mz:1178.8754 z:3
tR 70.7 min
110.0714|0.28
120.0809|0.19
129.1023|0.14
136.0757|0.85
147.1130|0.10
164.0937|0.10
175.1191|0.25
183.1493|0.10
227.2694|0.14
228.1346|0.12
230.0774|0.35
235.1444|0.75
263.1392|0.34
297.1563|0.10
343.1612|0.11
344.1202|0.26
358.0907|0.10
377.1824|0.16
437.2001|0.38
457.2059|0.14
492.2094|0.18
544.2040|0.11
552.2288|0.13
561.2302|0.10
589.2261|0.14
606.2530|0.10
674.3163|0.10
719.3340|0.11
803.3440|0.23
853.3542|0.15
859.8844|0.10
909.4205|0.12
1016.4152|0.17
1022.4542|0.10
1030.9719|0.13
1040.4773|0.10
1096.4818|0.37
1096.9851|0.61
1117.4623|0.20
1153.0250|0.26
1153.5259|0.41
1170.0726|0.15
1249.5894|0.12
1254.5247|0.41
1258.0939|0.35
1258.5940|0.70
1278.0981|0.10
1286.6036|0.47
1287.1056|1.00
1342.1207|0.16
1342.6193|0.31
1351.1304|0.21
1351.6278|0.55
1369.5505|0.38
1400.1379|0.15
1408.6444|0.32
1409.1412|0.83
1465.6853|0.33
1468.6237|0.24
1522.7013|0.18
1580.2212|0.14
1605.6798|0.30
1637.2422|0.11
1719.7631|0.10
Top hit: YVNDNLDEGPIIMQDVIHVDHTYTAEDMMR (99%)
Modified residues: none
Molecular formula: C151H232N40O52S3
Theoretical neutral mass: 3533.5901 Da
Matched intensity: 84%
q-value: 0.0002
Observed mass: 3533.604 Da
Cleavage: one end was not made by the enzyme
Order not shown by the fragments: Y1-V2, P10-I11, Q14-D15, H21-T22, T24-E26
Labelled peaks:
- 1287.11: y22(2+) M+1
- 136.08: imm Y
- 1409.14: y24(2+) M+1
- 235.14: a2
- 1258.59: y21(2+) M+1
- 1096.99: y18(2+) M+1
- 1351.63: y23(2+) M+1
- 1286.60: y22(2+)
- 1153.53: y19(2+) M+1
- 1254.52: y10
- 437.20: y3
- 1369.55: y11
- 1096.48: y18(2+)
- 1258.09: y21(2+)
- 230.08: int(ND)
- 263.14: b2
- 1408.64: y24(2+)
- 1342.62: y23-NH3(2+)
- 1605.68: y13
- 110.07: imm H
- 344.12: int(NDN)
- 1153.03: y19(2+)
- 175.12: y1
- 1468.62: y12
- 803.34: y13(2+)
- 1351.13: y23(2+)
- 492.21: b4
- 1016.42: y8
- 1342.12: y23-H2O(2+)
- 377.18: b3
- 1400.14: y24-NH3(2+)
- 853.35: y7
- 589.23: b5-NH3
- 457.21: int(NDNL)
- 552.23: y4
- 1030.97: y17(2+)
- 228.13: int(NL)
- 909.42: y15(2+)
- 1249.59: y21-NH3(2+)
- 719.33: b6
- 343.16: int(DNL)
- 606.25: b5
- 1278.10: y22-NH3(2+)
- 1022.45: y17-NH3(2+)
- 859.88: y14(2+)

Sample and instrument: The enzyme used for digestion was trypsin. The experiment used HCD for fragmentation.